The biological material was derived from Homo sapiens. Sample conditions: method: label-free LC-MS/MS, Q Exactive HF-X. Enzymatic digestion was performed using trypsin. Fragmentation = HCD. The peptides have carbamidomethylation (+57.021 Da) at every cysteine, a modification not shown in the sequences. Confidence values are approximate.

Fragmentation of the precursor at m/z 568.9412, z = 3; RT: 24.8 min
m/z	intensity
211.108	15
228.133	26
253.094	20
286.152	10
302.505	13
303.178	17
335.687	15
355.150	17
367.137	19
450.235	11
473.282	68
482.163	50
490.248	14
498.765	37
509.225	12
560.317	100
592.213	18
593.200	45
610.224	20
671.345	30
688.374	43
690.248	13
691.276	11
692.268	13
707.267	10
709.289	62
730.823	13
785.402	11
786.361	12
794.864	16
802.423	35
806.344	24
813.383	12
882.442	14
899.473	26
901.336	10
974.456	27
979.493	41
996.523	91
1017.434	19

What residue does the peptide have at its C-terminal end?
The residue is arginine (R).

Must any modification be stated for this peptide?
None to report.

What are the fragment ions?
303.178 is y2; 473.282 is y4; 560.317 is y5; 688.374 is y6; 802.423 is y7; 899.473 is y8; 450.235 is y8^2; 996.523 is y9; 498.765 is y9^2; 228.133 is b2; 709.289 is b6; 355.150 is b6^2; 806.344 is b7; 1017.434 is b9; 509.225 is b9^2; 286.152 is y2-NH3; 671.345 is y6-NH3; 335.687 is y6-H2O^2; 785.402 is y7-NH3; 882.442 is y8-NH3; 979.493 is y9-NH3; 490.248 is y9-NH3^2; 730.823 is y13-NH3^2; 794.864 is y14-NH3^2; 211.108 is b2-NH3; 691.276 is b6-H2O; 692.268 is b6-NH3; 253.094 is int(HD); 367.137 is int(DNH); 482.163 is int(DNHD)

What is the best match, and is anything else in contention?
VQDNHDPPNQSGLQR
Confidence: very high, 99%